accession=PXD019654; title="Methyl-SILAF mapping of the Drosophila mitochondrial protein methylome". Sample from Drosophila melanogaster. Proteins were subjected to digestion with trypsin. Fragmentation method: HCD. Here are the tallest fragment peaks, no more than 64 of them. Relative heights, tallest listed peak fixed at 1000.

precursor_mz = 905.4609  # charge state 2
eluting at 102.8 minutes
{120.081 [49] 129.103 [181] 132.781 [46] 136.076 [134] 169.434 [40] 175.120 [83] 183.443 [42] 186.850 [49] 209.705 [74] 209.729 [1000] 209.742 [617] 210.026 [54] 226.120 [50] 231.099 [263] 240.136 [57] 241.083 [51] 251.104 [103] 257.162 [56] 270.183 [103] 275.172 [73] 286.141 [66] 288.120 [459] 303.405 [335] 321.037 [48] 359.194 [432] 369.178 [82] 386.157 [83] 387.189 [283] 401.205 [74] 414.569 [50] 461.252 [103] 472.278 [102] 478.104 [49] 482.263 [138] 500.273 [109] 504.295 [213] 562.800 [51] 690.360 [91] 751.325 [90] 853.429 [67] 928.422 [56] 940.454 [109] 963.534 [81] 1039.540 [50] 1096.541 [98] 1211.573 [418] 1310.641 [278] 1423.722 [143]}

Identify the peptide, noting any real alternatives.
TEGVIVN[Deamidated]GVSYSAAWQK
Chance of being right: 99%
Next best: none found

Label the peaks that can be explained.
  288.120 b3
  359.194 a4
  1211.573 y11
  387.189 b4
  1310.641 y12
  231.099 b2
  129.103 y1-H2O
  1423.722 y13
  482.263 b5-H2O
  136.076 imm(Y)
  500.273 b5
  940.454 y8
  270.183 int. GVI
  461.252 y3
  472.278 a5
  1096.541 y10
  690.360 y6
  369.178 b4-H2O
  275.172 y2
  853.429 y7
  286.141 int. EGV
  257.162 y2-H2O

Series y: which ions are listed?
y2, y3, y6, y7, y8, y10, y11, y12 and y13.

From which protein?
FI01422p (Spn43Ab, A1Z6V5), residues 178 to 194.

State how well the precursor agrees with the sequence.
The mass error is +7.1 ppm, as the calculated m/z is 905.4545.

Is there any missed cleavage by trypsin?
There are none.